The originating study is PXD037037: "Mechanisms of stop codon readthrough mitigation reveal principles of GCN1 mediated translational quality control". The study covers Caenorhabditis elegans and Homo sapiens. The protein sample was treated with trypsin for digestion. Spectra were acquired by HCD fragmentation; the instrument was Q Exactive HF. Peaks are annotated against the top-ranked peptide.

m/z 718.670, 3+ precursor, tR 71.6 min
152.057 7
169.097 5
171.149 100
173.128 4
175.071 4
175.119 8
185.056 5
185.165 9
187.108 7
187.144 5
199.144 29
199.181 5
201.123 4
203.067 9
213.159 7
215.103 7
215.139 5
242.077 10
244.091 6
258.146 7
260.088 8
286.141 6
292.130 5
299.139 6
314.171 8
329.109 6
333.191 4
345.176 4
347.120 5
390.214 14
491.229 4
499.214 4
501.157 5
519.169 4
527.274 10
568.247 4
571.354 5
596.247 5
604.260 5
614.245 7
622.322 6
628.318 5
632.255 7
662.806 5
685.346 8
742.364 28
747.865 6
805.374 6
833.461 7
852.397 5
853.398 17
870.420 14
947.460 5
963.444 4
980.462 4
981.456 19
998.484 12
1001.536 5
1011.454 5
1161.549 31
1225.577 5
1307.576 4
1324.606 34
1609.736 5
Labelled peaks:
333.19	y2 +WK
390.21	y3 +G
527.27	y4 +H
628.32	y5 +T
685.35	y6 +G
742.36	y7 +G
870.42	y8 +Q
998.48	y9 +Q
1161.55	y10 +Y
1324.61	y11 +Y
662.81	y11(2+)
747.87	y13(2+) +GI
1609.74	y14 +N(+0.98)
805.37	y14(2+)
199.14	b2 +VV
314.17	b3 +D
852.40	y8-H2O
853.40	y8-NH3
980.46	y9-H2O
981.46	y9-NH3
491.23	y9-NH3(2+)
1307.58	y11-NH3
171.15	a2
175.07	int DS-CO
185.06	int DS-H2O
187.11	int VD-CO
203.07	int DS
215.10	int VD
242.08	int DSG-H2O
260.09	int DSG
286.14	int N(+0.98)GI
292.13	int YQ
347.12	int DSGS
Match: VVDSGSN(+0.98)GIYYQQGGTHGWK
Confidence: high
Elemental formula: C95H136N26O32; Calculated mass: 2152.9814 Da; Backbone bonds with an ion: 14 of 19; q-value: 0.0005; Protein match: La-related protein 1 (larp-1, D5MCN2); Position in protein: 333-352; Taxon: Caenorhabditis elegans; Precursor neutral mass: 2152.988 Da